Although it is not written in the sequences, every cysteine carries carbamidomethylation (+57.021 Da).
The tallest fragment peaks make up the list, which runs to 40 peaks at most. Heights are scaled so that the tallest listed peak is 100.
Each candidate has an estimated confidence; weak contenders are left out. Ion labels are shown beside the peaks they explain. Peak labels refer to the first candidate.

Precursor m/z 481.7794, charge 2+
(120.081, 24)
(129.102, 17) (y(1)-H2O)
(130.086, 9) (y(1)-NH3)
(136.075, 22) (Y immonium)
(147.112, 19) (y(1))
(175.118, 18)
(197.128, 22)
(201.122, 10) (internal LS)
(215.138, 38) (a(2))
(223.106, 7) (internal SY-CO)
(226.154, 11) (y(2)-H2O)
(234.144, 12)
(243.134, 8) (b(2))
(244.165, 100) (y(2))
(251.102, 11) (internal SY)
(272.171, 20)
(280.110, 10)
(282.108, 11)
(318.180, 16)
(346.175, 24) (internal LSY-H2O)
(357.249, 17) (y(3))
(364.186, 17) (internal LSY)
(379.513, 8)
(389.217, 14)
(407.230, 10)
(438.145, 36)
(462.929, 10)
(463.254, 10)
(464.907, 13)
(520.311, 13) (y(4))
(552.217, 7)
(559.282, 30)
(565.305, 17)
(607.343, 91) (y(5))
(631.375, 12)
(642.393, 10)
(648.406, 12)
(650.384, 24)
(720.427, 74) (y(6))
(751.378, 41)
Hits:
1. ELLSYLPK (99%)
Mods: none
Precursor error: -4.3 ppm
Explained intensity: 56%
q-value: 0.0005
Source protein: Uncharacterized protein (PPAR00522_LOCUS22275, A0A7S0VQ52)
Protein positions: 128-135

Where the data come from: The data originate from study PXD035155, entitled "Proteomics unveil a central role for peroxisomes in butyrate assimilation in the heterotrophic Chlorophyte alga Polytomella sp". The sample analysed here came from Polytomella sp. SAG 198.80. Sample conditions: strain: SAG 198.80; material: cells; medium: HBP medium with butyrate (1 gC/L); time: exponential growth phase. The digestion used trypsin. Data acquired on Q Exactive HF.